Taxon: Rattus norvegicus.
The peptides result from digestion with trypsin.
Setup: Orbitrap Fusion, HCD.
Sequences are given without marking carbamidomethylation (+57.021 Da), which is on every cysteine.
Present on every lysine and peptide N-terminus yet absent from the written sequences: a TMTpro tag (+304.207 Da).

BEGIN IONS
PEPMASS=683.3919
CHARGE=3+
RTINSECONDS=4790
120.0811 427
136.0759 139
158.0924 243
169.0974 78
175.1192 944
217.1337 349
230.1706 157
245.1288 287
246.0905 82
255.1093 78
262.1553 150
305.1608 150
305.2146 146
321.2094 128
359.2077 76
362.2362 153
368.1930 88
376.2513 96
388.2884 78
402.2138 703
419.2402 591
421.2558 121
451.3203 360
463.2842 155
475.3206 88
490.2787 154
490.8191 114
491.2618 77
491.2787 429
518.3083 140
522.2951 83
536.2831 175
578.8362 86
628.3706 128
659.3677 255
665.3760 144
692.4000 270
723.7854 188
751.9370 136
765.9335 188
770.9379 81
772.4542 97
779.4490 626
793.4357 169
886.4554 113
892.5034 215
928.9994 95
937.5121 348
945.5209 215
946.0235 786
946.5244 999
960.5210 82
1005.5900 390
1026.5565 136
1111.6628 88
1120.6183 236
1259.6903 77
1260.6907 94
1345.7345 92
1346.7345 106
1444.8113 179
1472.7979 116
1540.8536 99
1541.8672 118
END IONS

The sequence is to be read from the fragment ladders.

The 3+ precursor ion, m/z 683.3919, has neutral mass 2047.154 Da.

The y ladder begins at 19.018 (water plus a proton) and is read from the C-terminus:
y1 175.1192: +156.1014 = R
y3 419.2402: +244.1210 = possibly F + P, or L/I + M
y4 518.3083: +99.0681 = V
y5 665.3760: +147.0677 = F
y6 793.4357: +128.0597 = Q
y7 892.5034: +99.0677 = V
y8 1005.5900: +113.0866 = L/I
y9 1120.6183: +115.0283 = D
What is left from the last y ion to MH+: 927.54 = a gap, left open

Beginning at a proton (1.007), read the b ions from the N-terminus:
b1 362.2362: +361.2289 = G with the terminal +304.21
b2 491.2787: +129.0425 = E
b4 659.3677: +168.0890 = possibly A + P
b5 772.4542: +113.0865 = L/I

b 772.4542 plus y 1120.6183 differs from the neutral mass plus two protons by 156.10 = R

Result: GE{168.0890}LRDLVQFV{244.1210}R, incomplete where a mass is shown. Leu and Ile weigh the same, so both are written L.

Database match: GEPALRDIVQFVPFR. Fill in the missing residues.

PA weighs 168.090, for the gap of 168.0890.
PF weighs 244.121, for the gap of 244.1210.
The whole peptide comes to 2047.154 Da, against 2047.154 measured.

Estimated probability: 99%
Ions assigned:
120.08	immonium F
158.09	y1-NH3+
169.10	internal PA
175.12	y1+
217.13	internal PF-CO
245.13	internal PF
305.16	y2-NH3+
305.21	whole tag
362.24	b1+
402.21	y3-NH3+
419.24	y3+
463.28	a2+
491.26	internal FVPF
491.28	b2+
518.31	y4+
522.30	b7++
578.84	b8++
628.37	b9++
659.37	b4+
665.38	y5+
692.40	b10++
765.93	b11++
770.94	y13-NH3++
772.45	b5+
779.45	y13++
793.44	y6+
892.50	y7+
1005.59	y8+
1026.56	b7-NH3+
1120.62	y9+
1259.69	y10-NH3+
1260.69	y10-NH3+ isotope
1540.85	y13-NH3+
1541.87	y13-NH3+ isotope